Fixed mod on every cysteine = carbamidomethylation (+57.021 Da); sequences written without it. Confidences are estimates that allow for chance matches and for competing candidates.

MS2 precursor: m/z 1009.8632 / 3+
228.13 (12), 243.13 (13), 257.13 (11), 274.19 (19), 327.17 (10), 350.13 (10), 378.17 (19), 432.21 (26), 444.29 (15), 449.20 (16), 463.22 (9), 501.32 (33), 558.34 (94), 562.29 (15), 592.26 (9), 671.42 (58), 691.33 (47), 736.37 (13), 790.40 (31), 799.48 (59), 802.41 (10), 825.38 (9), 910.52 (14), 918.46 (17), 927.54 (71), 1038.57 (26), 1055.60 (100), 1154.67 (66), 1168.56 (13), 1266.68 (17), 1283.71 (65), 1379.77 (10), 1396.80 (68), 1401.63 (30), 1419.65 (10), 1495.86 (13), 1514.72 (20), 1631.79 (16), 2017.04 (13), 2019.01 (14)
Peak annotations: y2 = 274.19, y4 = 444.29, y5 = 501.32, y6 = 558.34, y7 = 671.42, y8 = 799.48, y9 = 927.54, y10 = 1055.60, y11 = 1154.67, y12 = 1283.71, y13 = 1396.80, y14 = 1495.86, b3 = 378.17, b4 = 449.20, b5 = 562.29, b6 = 691.33, b7 = 790.40, b8 = 918.46, b13 = 1419.65, b15 = 1631.79, y9-NH3 = 910.52, y10-NH3 = 1038.57, y12-NH3 = 1266.68, y13-NH3 = 1379.77, b13-H2O = 1401.63, b14-H2O = 1514.72, VQ internal = 228.13, LE internal = 243.13, QQ internal = 257.13, YDA internal = 350.13, YDAL internal = 463.22
Best hit: VYDALEVQNGNESLVLEVQQQLGGGIVR [confident]
PTMs: none | Elemental formula: C131H215N37O45 | Calculated mass: 3026.5673 Da | Error: +0.2 ppm | Matched intensity: 90% | Bond coverage: 19 of 27 | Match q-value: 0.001 | Protein's organism: Enterobacter cloacae | Stretches of unproven order: V1-D3, N9-S13, G25-I26, V27-R28

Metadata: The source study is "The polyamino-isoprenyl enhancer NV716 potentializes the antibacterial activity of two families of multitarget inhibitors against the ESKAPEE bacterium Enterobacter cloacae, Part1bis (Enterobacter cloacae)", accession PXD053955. Origin (species): Enterobacter cloacae. The study tests whether the membrane-permeabilizing enhancer NV716 lets oxadiazolone (OX) and cyclipostin/cyclophostin (CyC) inhibitors act on Enterobacter cloacae. It identifies their protein targets by click-chemistry activity-based protein profiling. Cultures were treated with alkyne probes iBPyneOX or CyC32yne plus NV716, or DMSO plus NV716 as the control. Biotin-clicked proteins were enriched on streptavidin and compared by label-free quantification. Conditions of this sample: strain: ATCC 23355; material: cell lysate; extract: streptavidin enrichment of click-labelled proteins. The digest was prepared with trypsin. The peptides were measured on Q Exactive Plus. Fragment peaks have been charge-reduced to 1+ wherever their charge could be determined.